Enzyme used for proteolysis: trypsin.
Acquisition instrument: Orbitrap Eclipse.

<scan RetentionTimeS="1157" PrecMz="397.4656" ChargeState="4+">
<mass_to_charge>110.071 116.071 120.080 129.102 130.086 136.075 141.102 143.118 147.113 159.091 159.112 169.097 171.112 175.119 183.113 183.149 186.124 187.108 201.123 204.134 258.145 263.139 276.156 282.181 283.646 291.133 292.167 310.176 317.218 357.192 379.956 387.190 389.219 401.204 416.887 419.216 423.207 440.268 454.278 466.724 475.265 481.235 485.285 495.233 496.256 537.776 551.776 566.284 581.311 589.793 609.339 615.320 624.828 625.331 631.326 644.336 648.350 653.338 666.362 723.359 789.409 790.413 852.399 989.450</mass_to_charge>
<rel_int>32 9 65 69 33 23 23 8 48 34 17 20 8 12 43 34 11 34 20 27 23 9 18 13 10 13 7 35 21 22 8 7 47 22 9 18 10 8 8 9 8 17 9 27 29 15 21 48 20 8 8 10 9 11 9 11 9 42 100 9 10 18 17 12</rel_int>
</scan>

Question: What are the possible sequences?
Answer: {"APLGSGLDRHEHLGK": "confident"}

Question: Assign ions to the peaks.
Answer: immonium H (110.071); y1-18 (129.102); y1-17 (130.086); a2 (141.102); y1 (147.113); y3^2 (159.112); b2 (169.097); y2-18 (186.124); y2-17 (187.108); y2 (204.134); internal LGS (258.145); b3 (282.181); y5^2 (292.167); y3 (317.218); y11^3 (416.887); internal RHE (423.207); y4 (454.278); y8^2 (496.256); y10^2 (581.311); y11^2 (624.828); y11^2 M+1 (625.331); y12-18^2 (644.336); y12^2 (653.338)

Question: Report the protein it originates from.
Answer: Endonuclease IV APN (TGME49_288680, S8EZS4), residues 602 to 616.